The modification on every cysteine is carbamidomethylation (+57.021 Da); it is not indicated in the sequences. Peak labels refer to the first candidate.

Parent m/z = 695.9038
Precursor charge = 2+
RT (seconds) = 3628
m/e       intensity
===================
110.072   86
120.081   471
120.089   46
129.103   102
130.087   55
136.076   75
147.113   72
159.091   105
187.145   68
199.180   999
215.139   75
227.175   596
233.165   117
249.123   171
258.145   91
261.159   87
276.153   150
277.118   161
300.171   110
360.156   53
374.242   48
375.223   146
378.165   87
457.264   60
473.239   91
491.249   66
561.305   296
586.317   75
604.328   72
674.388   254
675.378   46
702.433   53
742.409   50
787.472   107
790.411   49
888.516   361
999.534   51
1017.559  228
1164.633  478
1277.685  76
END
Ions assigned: 147.113 y1, 276.153 y2, 375.223 y3, 561.305 y4, 674.388 y5, 787.472 y6, 888.516 y7, 1017.559 y8, 1164.633 y9, 227.175 b2, 374.242 b3, 604.328 b5, 129.103 y1-H2O, 130.087 y1-NH3, 258.145 y2-H2O, 586.317 b5-H2O, 199.180 a2, 187.145 int(TI-CO), 215.139 int(TI), 233.165 int(LF-CO), 249.123 int(FE-CO), 261.159 int(LF), 277.118 int(FE), 300.171 int(LW), 360.156 int(FET-H2O), 378.165 int(FET), 457.264 int(ETIL), 491.249 int(LFET), 120.081 imm F, 159.091 imm W
Rank 1: ILFETILWVEK
P(correct): 99%
Calculated monoisotopic mass: 1389.7908 Da
Mass error: +1.6 ppm
Order not shown by the fragments: none

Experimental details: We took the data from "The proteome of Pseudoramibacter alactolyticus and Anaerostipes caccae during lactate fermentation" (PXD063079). Species in the dataset: Anaerostipes caccae and Pseudoramibacter alactolyticus. Sample conditions: material: cells; time: mid-exponential phase. Proteins were cut into peptides with trypsin. Mass spectrometer Q Exactive, fragmentation HCD.